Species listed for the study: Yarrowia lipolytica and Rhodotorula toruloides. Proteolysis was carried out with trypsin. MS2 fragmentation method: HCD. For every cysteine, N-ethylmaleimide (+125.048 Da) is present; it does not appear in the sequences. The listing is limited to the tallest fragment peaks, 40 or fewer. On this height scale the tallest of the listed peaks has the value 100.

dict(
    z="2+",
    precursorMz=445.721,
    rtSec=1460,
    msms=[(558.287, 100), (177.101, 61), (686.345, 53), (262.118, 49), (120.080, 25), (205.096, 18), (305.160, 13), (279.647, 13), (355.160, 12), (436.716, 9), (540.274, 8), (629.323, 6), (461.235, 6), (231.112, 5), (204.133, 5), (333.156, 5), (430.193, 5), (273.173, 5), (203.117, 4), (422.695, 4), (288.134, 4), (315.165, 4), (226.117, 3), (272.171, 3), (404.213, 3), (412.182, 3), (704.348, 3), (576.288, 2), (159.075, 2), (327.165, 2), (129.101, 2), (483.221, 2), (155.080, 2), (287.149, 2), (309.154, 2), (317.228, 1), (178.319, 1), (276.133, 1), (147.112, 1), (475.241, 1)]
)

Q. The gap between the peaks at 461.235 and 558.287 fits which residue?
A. Gap: 97.052 | Match: proline (P) | Residue mass: 97.053

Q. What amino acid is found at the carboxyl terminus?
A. Lysine (K)

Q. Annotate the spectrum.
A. 147.112 [y1], 204.133 [y2], 404.213 [y4], 461.235 [y5], 558.287 [y6], 279.647 [y6²⁺], 629.323 [y7], 315.165 [y7²⁺], 686.345 [y8], 205.096 [b2], 262.118 [b3], 333.156 [b4], 129.101 [y1-H2O], 540.274 [y6-H2O], 177.101 [a2], 305.160 [a4], 436.716 [precursor-H2O²⁺], 155.080 [int(PG)], 226.117 [int(GAP)], 276.133 [int(FGA)], 355.160 [int(PGAE)], 412.182 [int(PGAEG)], 120.080 [imm. F]

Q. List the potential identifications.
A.
  GFGAPGAEGK: 99%

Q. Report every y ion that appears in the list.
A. y1, y2, y4, y5, y6, y7 and y8.

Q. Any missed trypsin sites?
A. Zero.

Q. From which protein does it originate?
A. Phosphotransferase (Rt10032_c04g2092, A0A511KDL7, Rhodotorula toruloides), residues 218 to 227; it is shared, with other genes numbering 2.

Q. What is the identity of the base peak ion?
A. The ion observed at m/z 558.287 is y6. It represents the last 6 residues (PGAEGK), charge 1+.